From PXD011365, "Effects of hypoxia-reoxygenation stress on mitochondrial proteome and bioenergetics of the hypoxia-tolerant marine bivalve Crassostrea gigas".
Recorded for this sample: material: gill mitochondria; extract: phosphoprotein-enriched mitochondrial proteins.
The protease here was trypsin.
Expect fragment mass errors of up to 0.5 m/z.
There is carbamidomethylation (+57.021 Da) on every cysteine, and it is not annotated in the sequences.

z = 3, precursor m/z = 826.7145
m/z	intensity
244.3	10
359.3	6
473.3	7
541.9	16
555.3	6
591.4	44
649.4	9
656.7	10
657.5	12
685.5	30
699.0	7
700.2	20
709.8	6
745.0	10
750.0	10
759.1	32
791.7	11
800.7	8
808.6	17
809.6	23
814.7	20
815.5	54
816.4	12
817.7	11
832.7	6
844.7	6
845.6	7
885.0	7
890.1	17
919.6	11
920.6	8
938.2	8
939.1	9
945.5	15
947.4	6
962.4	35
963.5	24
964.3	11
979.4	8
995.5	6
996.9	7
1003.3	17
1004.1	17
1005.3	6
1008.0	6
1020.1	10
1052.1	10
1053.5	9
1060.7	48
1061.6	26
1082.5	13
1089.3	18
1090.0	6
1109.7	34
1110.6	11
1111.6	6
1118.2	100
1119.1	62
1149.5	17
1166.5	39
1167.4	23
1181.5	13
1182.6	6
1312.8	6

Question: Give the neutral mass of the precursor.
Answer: (m/z − 1.00728) × 3 = 2477.122 Da.

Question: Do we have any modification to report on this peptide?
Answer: No modifications to list.

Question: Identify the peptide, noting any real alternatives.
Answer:
1) SSMKQDEIYVMGFFDNLNDPK (99%)

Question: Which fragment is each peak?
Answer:
244.3  y(2)
359.3  y(3)
473.3  y(4)
541.9  b(9)++
555.3  y(9)++
591.4  b(10)++
649.4  y(11)++
656.7  b(11)++
685.5  b(12)++
699.0  y(12)++
700.2  y(6)
750.0  b(13)-H2O++
759.1  b(13)++
815.5  y(7)
816.4  y(7) isotope
832.7  b(14)++
890.1  b(15)++
919.6  b(8)
920.6  b(8) isotope
947.4  b(16)++
962.4  y(8)
963.5  y(8) isotope
1003.3  b(17)++
1060.7  b(18)++
1082.5  b(9)
1109.7  y(9)
1110.6  y(9) isotope
1118.2  b(19)++
1166.5  y(10) or b(20)++
1181.5  b(10)
1182.6  b(10) isotope
1312.8  b(11)

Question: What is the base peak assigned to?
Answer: For m/z 1118.2, the assignment is b(19)++: the first 19 residues (SSMKQDEIYVMGFFDNLND), charge 2+.

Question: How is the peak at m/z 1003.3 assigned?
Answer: The m/z 1003.3 peak is b(17)++, meaning the first 17 residues (SSMKQDEIYVMGFFDNL), charge 2+.

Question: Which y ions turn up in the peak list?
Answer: y2, y3, y4, y6, y7, y8, y9, y11 and y12.

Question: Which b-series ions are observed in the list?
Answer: b8, b9, b10, b11, b12, b13, b14, b15, b16, b17, b18 and b19.